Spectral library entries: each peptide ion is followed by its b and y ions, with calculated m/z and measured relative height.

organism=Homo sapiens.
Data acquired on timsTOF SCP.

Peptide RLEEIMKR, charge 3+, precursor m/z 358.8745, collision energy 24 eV
270.192 40 b2
303.214 46 y2
338.694 61 y5^2+
399.235 73 b3
434.254 100 y3
528.278 53 b4
547.338 48 y4
641.362 39 b5
676.381 30 y5
805.424 42 y6
900.497 50 b7

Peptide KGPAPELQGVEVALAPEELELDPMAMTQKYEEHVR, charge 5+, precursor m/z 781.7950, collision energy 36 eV
354.214 71 b4
439.740 41 b9^2+
489.274 68 b10^2+
540.289 13 y4
553.796 80 b11^2+
580.309 50 b6
603.330 48 b12^2+
638.848 62 b13^2+
669.331 66 y5
696.340 77 y11^2+
761.861 56 y12^2+
810.387 55 y13^2+
843.957 17 b17^2+
867.901 60 y14^2+
878.473 50 b9
977.541 61 b10
988.964 100 y16^2+
1110.027 61 y18^2+
1189.596 38 y9

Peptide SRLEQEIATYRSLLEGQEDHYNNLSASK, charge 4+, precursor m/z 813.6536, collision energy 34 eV
392.214 74 y4
486.267 39 b4
517.257 100 y9^2+
639.291 83 y11^2+
703.321 69 y12^2+
733.384 65 y7
743.368 64 b6
774.412 86 b13^2+
895.476 95 b15^2+
896.447 58 y8
927.489 18 b8
1052.537 83 b18^2+
1277.576 61 y11

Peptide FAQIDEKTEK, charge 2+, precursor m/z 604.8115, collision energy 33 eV
219.113 67 b2
347.171 46 b3
377.203 51 y3
634.341 100 y5
749.368 50 y6
862.452 36 y7
933.468 40 b8
990.510 22 y8
1061.547 58 y9

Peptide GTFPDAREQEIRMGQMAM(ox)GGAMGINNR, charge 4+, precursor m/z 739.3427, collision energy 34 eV
516.289 56 y4
518.737 95 y10^2+
573.310 95 y5
704.351 73 y6
775.388 45 y7
889.431 69 y9
1061.977 51 b19^2+
1131.506 100 b10